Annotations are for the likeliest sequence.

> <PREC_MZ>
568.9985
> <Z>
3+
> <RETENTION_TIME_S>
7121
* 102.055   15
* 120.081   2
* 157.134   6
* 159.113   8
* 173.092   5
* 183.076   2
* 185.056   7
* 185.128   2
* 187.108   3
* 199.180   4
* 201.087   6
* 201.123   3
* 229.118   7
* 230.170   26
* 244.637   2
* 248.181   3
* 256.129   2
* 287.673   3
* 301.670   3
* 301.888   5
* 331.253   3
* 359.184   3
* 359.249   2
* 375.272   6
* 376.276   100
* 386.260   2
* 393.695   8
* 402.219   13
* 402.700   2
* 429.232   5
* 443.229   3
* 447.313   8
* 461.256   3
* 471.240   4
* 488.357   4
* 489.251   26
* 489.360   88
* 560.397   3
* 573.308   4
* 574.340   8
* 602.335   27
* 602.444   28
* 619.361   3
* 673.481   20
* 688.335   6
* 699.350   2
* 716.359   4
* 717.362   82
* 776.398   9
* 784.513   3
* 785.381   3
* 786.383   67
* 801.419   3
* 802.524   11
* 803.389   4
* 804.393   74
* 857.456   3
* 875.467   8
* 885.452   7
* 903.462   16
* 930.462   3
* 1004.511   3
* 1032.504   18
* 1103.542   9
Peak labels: {"y1+": 376.276, "y2+": 489.360, "b5+": 717.362, "b6+": 804.393, "b6-H2O+": 786.383, "y3+": 602.444, "b4+": 602.335, "intact tag": 230.170, "b3+": 489.251, "y4+": 673.481, "b8+": 1032.504, "b7+": 903.462, "imm. E": 102.055, "b2+": 402.219, "y5+": 802.524, "b9+": 1103.542, "a6+": 776.398, "a4+": 574.340, "a7+": 875.467, "int SV-CO": 159.113, "int LD": 229.118, "b7-H2O+": 885.452, "int EA": 201.087, "int AL-CO": 157.134, "int EA-CO": 173.092, "b3-H2O+": 471.240, "int SV": 187.108, "a3+": 461.256, "int SL": 201.123, "y5-H2O+": 784.513, "a8+": 1004.511, "y1-NH3+": 359.249, "int AL": 185.128, "b5-H2O+": 699.350, "int EA-H2O": 183.076}
Rank 1: [TMT6plex]-GDSLDSVEALIK[TMT6plex]
Probability: 0.50
Other contenders: [TMT6plex]-GDSLDSVEALLK[TMT6plex] (confidence 0.50)
Measured neutral mass: 1703.974 Da
Probably mixed in: [TMT6plex]-DIDDLELTLAK[TMT6plex] [z=3] - y2+ 447.313, y3+ 560.397, b3+ 573.308, b4+ 688.335, b5+ 801.419, b6+ 930.462

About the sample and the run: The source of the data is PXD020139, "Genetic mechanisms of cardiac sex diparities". The material is from Mus musculus. Recorded for this sample: material: heart; mixed conditions: sexes and strains or genotypes in one TMT set; fraction: 3. The digesting enzyme was trypsin. The spectra come from Q Exactive HF, and fragmentation was by HCD.